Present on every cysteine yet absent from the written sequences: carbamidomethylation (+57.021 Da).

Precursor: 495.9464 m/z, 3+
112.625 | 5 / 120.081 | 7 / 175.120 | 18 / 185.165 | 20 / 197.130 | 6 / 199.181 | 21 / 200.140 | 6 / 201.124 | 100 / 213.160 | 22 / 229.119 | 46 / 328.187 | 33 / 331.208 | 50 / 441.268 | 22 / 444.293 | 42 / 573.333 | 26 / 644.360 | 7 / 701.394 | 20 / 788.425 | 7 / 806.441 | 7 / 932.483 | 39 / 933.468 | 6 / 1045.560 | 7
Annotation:
mz,ion
175.12,y1
185.17,int IV-CO
201.12,a2
213.16,int IV
229.12,b2
328.19,b3
331.21,y3
441.27,b4
444.29,y4
573.33,y5
644.36,y6
701.39,y7
788.43,y8
932.48,y10
1045.56,y11
Matches:
* DIVLIGSSGAELGVR: near certain, 99%
Precursor mass error: -1.7 ppm; Share of listed intensity explained: 89%; Bond coverage: 11 of 14

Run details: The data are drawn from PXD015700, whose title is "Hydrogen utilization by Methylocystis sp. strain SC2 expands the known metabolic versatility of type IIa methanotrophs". The sample material stems from Methylocystis hydrogenophila. Recorded for this sample: strain: SC2; material: cells. enzyme=trypsin. The mass spectrometer used for acquisition was Q Exactive.